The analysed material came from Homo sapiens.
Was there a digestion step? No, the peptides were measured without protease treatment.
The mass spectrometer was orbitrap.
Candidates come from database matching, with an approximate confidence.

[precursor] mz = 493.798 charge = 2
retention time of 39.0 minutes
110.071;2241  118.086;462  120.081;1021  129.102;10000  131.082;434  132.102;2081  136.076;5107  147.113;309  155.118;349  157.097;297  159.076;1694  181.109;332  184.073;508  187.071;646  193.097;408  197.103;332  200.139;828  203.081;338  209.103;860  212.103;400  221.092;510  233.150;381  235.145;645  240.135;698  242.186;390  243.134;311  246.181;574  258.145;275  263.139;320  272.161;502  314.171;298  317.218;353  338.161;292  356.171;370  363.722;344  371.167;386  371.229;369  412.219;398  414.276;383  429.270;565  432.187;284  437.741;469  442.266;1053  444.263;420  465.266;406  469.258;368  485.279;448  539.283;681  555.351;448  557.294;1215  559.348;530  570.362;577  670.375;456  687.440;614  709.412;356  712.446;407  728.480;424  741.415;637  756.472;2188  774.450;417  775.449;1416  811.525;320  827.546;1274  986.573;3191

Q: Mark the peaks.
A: 118.086 = y1; 159.076 = a2; 187.071 = b2; 246.181 = y2; 272.161 = a3; 317.218 = y3; 539.283 = b5-H2O; 557.294 = b5; 559.348 = y5; 670.375 = b6; 687.440 = y6; 741.415 = b7

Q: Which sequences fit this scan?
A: DAIKEIAKV - 98%